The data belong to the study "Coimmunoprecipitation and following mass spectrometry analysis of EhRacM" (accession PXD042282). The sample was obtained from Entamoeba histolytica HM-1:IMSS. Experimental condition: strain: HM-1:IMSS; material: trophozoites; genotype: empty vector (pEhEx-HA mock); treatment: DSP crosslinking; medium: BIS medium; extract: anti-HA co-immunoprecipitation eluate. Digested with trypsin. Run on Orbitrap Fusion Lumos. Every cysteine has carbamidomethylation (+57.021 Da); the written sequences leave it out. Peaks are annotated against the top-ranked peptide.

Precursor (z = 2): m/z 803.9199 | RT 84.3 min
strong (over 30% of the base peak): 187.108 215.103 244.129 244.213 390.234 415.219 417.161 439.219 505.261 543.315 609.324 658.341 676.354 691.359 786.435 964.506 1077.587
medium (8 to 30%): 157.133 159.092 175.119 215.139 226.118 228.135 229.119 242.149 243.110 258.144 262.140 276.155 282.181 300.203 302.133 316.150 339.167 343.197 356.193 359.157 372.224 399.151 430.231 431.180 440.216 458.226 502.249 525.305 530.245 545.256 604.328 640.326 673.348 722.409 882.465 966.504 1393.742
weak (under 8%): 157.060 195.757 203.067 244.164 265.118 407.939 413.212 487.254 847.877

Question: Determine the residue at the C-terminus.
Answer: Lysine, i.e. K.

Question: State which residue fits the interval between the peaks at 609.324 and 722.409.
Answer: The gap equals 113.085 and corresponds to leucine or isoleucine (L/I), which has a residue mass of 113.084.

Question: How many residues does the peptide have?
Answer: Residues: 14.

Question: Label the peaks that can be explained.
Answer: 276.16 = y2 +EK, 439.22 = y3 +Y, 609.32 = y5 +GI, 722.41 = y6 +I, 964.51 = y8 +NQ, 1077.59 = y9 +L, 215.10 = b2 +DV, 302.13 = b3 +S, 417.16 = b4 +D, 530.25 = b5 +I, 258.14 = y2-H2O, 399.15 = b4-H2O, 187.11 = a2, 502.25 = a5, 316.15 = internal SDI, 356.19 = internal LNQ, 413.21 = internal NQIG, 415.22 = internal VSDI

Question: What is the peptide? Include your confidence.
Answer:
* DVSDILNQIGIYEK, confident, 99%

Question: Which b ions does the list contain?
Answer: b2, b3, b4 and b5.

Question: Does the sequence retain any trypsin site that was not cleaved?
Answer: No.

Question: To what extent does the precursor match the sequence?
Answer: Using the theoretical m/z of 803.9198, one obtains an error of +0.2 ppm.